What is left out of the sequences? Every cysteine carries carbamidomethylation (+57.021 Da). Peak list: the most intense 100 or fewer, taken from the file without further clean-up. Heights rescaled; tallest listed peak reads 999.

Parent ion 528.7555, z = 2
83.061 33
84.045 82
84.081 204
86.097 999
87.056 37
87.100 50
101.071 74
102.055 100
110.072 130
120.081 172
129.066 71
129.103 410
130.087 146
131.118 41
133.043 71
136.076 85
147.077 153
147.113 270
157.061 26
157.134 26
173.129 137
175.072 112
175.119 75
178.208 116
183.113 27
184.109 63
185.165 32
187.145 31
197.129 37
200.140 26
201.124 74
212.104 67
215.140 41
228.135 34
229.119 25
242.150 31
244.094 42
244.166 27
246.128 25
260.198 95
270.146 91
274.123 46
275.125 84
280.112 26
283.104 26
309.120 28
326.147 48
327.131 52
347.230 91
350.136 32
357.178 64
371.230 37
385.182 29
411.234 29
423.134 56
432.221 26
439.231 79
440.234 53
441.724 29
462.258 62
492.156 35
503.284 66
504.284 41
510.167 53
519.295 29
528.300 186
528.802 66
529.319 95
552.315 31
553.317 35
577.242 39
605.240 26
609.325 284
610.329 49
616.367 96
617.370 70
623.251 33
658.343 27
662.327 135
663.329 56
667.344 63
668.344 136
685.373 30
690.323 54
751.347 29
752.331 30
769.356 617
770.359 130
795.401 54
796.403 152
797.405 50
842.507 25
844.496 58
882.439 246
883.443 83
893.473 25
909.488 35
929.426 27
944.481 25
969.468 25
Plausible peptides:
- SSLCFDSLK | firm
Mods: only the fixed ones
Elemental formula: C45H73N11O16S
Monoisotopic mass: 1055.4957 Da
Mass error: +0.7 ppm
Share of listed intensity explained: 58%
Cleavages seen: 8 of 8
Precursor neutral mass: 1055.496 Da
Assignments:
86.097: Imm-L/I
769.356: y6
129.103: y1-H2O
609.325: y5
147.113: y1
882.439: y7
84.081: Imm-K-NH3
120.081: Imm-F
147.077: a2
130.087: y1-NH3
173.129: internal SL-CO
770.359: y6 M+1
175.072: b2
260.198: y2
347.230: y3
270.146: b3-H2O
883.443: y7 M+1
201.124: internal SL
133.043: Imm-C(cam)
462.258: y4
423.134: internal CFD
510.167: internal CFDS
87.100: Imm-L/I M+1
610.329: y5 M+1
274.123: internal LC
577.242: b5-H2O
350.136: internal FDS
752.331: y6-NH3
385.182: y6++
751.347: y6-H2O
441.724: y7++
183.113: internal SL-H2O
157.061: b2-H2O
246.128: internal LC-CO
969.468: y8

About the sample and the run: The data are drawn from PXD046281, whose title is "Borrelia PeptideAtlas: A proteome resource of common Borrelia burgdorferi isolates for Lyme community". Taxon: Borreliella burgdorferi. Experimental condition: run type: fraction series; strain: B31-5A4; extract: total proteome, high pH reversed-phase fractionation; fraction: fraction 1.